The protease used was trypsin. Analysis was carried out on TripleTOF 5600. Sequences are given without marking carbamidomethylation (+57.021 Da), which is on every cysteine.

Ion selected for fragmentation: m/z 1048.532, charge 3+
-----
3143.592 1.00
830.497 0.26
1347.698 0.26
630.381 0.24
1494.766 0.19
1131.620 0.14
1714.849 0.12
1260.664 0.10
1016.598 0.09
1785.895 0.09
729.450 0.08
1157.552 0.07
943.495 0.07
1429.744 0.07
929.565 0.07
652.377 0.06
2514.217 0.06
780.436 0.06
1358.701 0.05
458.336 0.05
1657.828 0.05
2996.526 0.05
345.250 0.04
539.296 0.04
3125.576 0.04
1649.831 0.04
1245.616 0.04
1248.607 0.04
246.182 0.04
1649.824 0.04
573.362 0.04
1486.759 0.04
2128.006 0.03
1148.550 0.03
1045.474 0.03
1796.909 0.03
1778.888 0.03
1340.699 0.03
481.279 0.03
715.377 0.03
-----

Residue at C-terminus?
Lysine (K)

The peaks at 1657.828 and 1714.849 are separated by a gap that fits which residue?
The peaks are 57.021 apart, matching glycine (G) with residue mass 57.021.

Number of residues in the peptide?
Number of residues: 31.

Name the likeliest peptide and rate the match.
NGKPAAIQYGTGSIAGYFSEDSVTVGDLVVK
Confidence: almost certain
Lower-ranked matches: n/a

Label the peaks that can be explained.
246.182	y2
345.250	y3
458.336	y4
481.279	int PAAIQ
539.296	b6
573.362	y5
630.381	y6
652.377	b7
715.377	b15 2+
729.450	y7
780.436	b8
830.497	y8
929.565	y9
943.495	b9
1016.598	y10
1131.620	y11
1148.550	b23-H2O 2+
1157.552	b23 2+
1245.616	b13
1248.607	b25-H2O 2+
1260.664	y12
1340.699	b14-H2O
1347.698	y13
1358.701	b14
1429.744	b15
1486.759	b16
1494.766	y14
1649.831	b17
1657.828	y15
1714.849	y16
1778.888	b18-H2O
1785.895	y17
1796.909	b18
2128.006	b21
2514.217	b25
3143.592	precursor

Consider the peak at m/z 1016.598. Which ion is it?
m/z 1016.598: y10, the last 10 residues (SVTVGDLVVK), charge 1+.

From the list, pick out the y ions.
y2, y3, y4, y5, y6, y7, y8, y9, y10, y11, y12, y13, y14, y15, y16 and y17.

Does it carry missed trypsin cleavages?
Count: 0.